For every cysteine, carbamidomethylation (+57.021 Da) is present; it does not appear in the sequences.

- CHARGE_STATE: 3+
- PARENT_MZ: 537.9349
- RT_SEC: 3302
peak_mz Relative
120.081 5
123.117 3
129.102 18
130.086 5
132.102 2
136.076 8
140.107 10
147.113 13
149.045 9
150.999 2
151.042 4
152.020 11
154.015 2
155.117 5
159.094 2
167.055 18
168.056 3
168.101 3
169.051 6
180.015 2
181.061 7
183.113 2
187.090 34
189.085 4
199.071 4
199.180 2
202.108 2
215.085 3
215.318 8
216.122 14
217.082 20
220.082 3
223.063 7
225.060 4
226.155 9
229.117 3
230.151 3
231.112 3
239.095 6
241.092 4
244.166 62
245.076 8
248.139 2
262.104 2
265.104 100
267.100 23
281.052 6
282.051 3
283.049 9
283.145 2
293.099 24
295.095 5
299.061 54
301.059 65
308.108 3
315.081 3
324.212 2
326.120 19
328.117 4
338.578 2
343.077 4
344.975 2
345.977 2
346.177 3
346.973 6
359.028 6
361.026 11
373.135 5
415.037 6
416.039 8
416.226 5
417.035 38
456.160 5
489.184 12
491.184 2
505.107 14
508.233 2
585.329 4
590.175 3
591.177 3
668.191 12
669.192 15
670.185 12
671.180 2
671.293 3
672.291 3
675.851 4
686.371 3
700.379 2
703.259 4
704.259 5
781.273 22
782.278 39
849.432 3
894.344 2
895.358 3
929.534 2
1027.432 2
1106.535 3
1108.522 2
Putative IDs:
* DEQFYTKDIIDPK 90%
PTMs: none
Share of listed intensity explained: 17%
Bonds covered: 6 of 12
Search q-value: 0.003
Neutral mass: 1610.783 Da
Residues whose order the peaks leave open: D1-E2, F4-Y5, T6-D8, I9-D11
Peaks accounted for: 120.081 is imm(F), 129.102 is y1-H2O, 130.086 is y1-NH3, 136.076 is imm(Y), 147.113 is y1, 217.082 is a2, 226.155 is y2-H2O, 244.166 is y2, 245.076 is b2, 373.135 is b3, 675.851 is y11-NH3^2+, 929.534 is y8, 1027.432 is b8

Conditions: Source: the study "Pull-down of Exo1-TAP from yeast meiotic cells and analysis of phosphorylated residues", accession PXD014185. Sample from Saccharomyces cerevisiae. Conditions of this sample: strain: VBD2070; material: meiotic cells; genotype: ndt80 deletion, Exo1-TAP, inducible CDC5; treatment: CDC5 induction; time: 8 h 15 min in meiosis (1 h 15 min after CDC5 induction); medium: sporulation medium; extract: Exo1-TAP pull-down, excised gel band. For digestion, trypsin was used. For these measurements the instrument was Q Exactive HF-X and fragmentation was done by HCD.